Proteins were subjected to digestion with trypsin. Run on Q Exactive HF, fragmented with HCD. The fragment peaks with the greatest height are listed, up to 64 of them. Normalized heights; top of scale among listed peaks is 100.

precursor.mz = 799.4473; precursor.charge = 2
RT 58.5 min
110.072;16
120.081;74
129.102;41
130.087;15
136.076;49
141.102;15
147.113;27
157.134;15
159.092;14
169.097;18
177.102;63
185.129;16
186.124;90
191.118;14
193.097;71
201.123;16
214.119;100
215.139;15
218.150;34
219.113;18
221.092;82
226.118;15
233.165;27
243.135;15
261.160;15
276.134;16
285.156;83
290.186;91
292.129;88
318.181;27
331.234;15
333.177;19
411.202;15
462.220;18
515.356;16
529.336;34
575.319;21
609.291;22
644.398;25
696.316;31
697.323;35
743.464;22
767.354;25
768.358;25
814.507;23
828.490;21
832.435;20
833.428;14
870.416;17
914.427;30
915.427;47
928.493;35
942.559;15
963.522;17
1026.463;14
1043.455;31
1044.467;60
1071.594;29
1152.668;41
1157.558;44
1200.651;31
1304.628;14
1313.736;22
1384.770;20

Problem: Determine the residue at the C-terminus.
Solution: That is lysine (K).

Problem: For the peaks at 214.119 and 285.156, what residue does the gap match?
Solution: The peaks are 71.037 apart, matching alanine (A) with residue mass 71.037.

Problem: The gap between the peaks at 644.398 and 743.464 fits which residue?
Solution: Observed difference: 99.066. Matching residue: valine (V). Residue mass: 99.068.

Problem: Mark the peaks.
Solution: 214.119 [b2]; 186.124 [a2]; 285.156 [b3]; 129.102 [y1-H2O]; 218.150 [y2]; 1200.651 [y11]; 147.113 [y1]; 644.398 [y6]; 767.354 [b7-NH3]; 814.507 [y8]; 743.464 [y7]; 1313.736 [y12]; 1384.770 [y13]; 515.356 [y5]; 201.123 [y2-NH3]; 130.087 [y1-NH3]; 942.559 [y9]; 331.234 [y3]

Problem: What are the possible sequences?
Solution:
1) NVALEEQAVEALLAK (confidence 99%)

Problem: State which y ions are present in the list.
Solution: y1, y2, y3, y5, y6, y7, y8, y9, y11, y12 and y13.